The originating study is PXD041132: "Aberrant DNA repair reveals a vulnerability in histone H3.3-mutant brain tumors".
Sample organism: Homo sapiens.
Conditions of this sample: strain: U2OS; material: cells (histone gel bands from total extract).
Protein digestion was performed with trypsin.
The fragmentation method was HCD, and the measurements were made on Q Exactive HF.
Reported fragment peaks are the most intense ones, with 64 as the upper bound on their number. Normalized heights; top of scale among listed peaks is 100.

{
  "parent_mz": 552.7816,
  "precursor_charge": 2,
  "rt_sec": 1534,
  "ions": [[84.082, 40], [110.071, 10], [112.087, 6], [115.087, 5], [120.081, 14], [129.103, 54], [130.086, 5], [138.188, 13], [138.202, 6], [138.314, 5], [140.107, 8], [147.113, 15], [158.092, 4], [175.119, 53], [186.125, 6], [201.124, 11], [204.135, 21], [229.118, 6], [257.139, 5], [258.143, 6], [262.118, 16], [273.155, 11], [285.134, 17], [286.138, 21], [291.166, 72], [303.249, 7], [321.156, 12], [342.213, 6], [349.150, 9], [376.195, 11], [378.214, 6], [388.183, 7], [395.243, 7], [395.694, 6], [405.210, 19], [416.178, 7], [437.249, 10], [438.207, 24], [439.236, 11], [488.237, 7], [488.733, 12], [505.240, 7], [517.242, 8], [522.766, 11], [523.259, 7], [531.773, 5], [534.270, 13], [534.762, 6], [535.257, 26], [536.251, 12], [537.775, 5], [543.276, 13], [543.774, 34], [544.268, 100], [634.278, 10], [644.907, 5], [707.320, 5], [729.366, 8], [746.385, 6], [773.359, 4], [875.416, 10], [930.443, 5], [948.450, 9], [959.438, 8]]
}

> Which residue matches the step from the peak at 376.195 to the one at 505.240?
The gap comes to 129.045. The residue that fits is glutamate (E), residue mass 129.043.

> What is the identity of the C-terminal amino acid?
The residue is arginine (R).

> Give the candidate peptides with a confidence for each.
{"KWREENSR": "99%"}

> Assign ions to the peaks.
mz,ion
84.082,K-NH3 immonium
112.087,R-NH3 immonium
158.092,y1-NH3
175.119,y1
376.195,y3
395.694,y6 2+
488.733,y7 2+
505.240,y4
543.774,parent-H2O 2+
544.268,parent-NH3 2+
634.278,y5
729.366,b5
773.359,y6-NH3
930.443,b7
959.438,y7-NH3

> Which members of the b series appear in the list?
b5 and b7.

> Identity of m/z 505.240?
The ion y4 accounts for m/z 505.240: the last 4 residues (ENSR), charge 1+.

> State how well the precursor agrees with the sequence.
m/z (calc) = 552.7809; error = +1.3 ppm.

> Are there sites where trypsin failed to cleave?
2, C-terminal to K1 and R3.